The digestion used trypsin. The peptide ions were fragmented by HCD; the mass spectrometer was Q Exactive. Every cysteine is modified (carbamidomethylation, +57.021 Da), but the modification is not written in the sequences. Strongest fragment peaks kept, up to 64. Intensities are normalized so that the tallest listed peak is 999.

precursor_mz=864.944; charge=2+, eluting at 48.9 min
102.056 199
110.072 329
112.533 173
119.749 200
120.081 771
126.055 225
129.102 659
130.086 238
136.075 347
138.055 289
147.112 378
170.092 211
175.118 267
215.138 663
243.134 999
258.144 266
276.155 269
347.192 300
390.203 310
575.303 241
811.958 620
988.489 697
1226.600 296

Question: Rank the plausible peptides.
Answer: ELFLTHGNLEEVAEK 99%

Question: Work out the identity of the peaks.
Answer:
  102.056 a1
  110.072 immonium H
  120.081 immonium F
  129.102 y1-18
  130.086 y1-17
  147.112 y1
  215.138 a2
  243.134 b2
  258.144 y2-18
  276.155 y2
  347.192 y3
  390.203 b3
  575.303 y5
  988.489 y9
  1226.600 y11

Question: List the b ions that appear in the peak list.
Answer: b2 and b3.

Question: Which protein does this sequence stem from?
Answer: HAUS augmin-like complex subunit 3 (HAUS3, Q68CZ6), residues 463 to 477.

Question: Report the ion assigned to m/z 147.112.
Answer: At m/z 147.112 the ion is y1, which denotes the last residue (K), charge 1+.